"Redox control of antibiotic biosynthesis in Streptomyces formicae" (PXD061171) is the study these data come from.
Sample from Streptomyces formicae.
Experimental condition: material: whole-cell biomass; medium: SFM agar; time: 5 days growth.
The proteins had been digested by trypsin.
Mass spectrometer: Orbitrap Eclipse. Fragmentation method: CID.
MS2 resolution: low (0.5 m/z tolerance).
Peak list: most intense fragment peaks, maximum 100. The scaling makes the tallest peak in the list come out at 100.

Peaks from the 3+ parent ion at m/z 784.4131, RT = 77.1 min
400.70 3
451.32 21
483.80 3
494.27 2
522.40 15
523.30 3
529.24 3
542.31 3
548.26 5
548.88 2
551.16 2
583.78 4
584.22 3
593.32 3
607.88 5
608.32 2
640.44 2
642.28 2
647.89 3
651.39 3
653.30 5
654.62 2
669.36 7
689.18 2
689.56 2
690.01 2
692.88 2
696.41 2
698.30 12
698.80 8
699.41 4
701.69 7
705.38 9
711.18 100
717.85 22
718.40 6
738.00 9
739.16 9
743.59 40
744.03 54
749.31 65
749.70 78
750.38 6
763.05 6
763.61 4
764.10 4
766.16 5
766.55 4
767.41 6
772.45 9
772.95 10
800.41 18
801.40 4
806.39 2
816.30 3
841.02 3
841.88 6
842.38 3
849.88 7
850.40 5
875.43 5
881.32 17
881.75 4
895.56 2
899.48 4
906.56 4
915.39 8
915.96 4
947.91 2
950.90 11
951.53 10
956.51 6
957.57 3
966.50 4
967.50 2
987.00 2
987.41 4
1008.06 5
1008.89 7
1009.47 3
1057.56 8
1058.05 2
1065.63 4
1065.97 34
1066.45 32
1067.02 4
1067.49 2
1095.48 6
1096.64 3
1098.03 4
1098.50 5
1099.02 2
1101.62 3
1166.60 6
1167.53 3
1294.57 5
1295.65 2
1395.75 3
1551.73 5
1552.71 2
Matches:
1) (tmtpro)-FDLTNAEAQTGVMM(ox)AK(tmtpro) [more likely than not]
2) (tmtpro)-FDLTNAEAQTGVM(ox)MAK(tmtpro) [less likely]
The doubt is over which residue is modified.
From protein: Tellurium resistance protein TerD (KY5_1814, A0A291Q5E9) | Taxon: Streptomyces formicae | Precursor neutral mass: 2350.217 Da
Ion assignments for the first candidate: 451.32 [y1], 522.40 [y2], 669.36 [y3], 800.41 [y4], 899.48 [y5], 956.51 [y6], 1057.56 [y7], 593.32 [y8++], 895.56 [b5], 966.50 [b6], 1095.48 [b7], 1166.60 [b8], 1294.57 [b9], 1395.75 [b10], 698.30 [b10++], 1551.73 [b12], 915.39 [b14++], 717.85 [b11-H2O++], 950.90 [b15++ or y15++], 523.30 [y2 isotope], 801.40 [y4 isotope], 957.57 [y6 isotope], 967.50 [b6 isotope], 1096.64 [b7 isotope], 1167.53 [b8 isotope], 1295.65 [b9 isotope], 1552.71 [b12 isotope]